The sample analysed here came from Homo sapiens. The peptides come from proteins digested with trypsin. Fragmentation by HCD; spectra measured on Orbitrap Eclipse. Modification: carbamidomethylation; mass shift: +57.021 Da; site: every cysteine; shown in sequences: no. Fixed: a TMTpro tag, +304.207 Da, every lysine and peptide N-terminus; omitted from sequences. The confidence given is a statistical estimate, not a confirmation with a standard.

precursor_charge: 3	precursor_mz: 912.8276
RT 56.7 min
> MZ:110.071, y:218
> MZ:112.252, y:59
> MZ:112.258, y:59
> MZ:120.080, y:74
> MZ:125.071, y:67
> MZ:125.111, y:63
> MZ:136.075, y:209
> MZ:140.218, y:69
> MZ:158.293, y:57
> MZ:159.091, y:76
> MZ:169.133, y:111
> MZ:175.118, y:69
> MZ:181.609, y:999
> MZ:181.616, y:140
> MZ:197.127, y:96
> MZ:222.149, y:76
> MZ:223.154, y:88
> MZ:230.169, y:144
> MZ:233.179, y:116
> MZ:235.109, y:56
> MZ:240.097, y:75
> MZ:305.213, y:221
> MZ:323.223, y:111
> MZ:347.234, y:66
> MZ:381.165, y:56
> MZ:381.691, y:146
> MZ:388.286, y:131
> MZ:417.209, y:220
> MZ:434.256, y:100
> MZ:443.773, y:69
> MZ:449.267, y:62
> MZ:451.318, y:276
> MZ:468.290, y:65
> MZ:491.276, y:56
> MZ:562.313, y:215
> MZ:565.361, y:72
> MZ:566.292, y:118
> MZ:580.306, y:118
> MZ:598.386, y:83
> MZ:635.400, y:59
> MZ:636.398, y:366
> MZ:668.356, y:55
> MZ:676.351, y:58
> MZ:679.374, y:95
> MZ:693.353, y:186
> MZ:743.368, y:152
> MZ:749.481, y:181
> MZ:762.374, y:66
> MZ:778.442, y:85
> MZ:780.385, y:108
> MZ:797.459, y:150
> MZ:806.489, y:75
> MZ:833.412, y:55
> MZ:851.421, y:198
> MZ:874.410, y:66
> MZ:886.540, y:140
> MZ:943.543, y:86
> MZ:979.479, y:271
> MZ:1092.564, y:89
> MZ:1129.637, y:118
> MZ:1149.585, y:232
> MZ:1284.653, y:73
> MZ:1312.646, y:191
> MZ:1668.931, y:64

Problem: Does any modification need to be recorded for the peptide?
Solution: None.

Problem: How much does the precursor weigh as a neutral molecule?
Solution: Evaluating 3 × (m/z − 1.00728) gives 2735.461 Da.

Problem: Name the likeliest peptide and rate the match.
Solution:
  EGAMSAQLGYPVVGWHIANK	99%

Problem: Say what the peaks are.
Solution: 451.318 = y_1+; 565.361 = y_2+; 636.398 = y_3+; 749.481 = y_4+; 886.540 = y_5+; 443.773 = y_5++; 1129.637 = y_7+; 434.256 = b_1+; 491.276 = b_2+; 562.313 = b_3+; 693.353 = b_4+; 780.385 = b_5+; 851.421 = b_6+; 979.479 = b_7+; 1092.564 = b_8+; 1149.585 = b_9+; 1312.646 = b_10+; 762.374 = b_5-H2O+; 833.412 = b_6-H2O+; 1284.653 = a_10+; 169.133 = int. PV-CO; 197.127 = int. PV; 381.165 = int. GWH; 417.209 = int. GYPV; 676.351 = int. PVVGWH; 110.071 = Imm-H; 136.075 = Imm-Y; 159.091 = Imm-W; 305.213 = whole tag

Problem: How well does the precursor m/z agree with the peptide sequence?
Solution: The m/z calculates to 912.8311, so the error is -3.8 ppm.

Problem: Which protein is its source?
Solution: Dystroglycan 1 (DAG1, Q14118), residues 283 to 302.

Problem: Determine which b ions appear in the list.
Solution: b1, b2, b3, b4, b5, b6, b7, b8, b9 and b10.

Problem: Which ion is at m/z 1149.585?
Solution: m/z 1149.585 represents b_9+, namely the first 9 residues (EGAMSAQLG), charge 1+.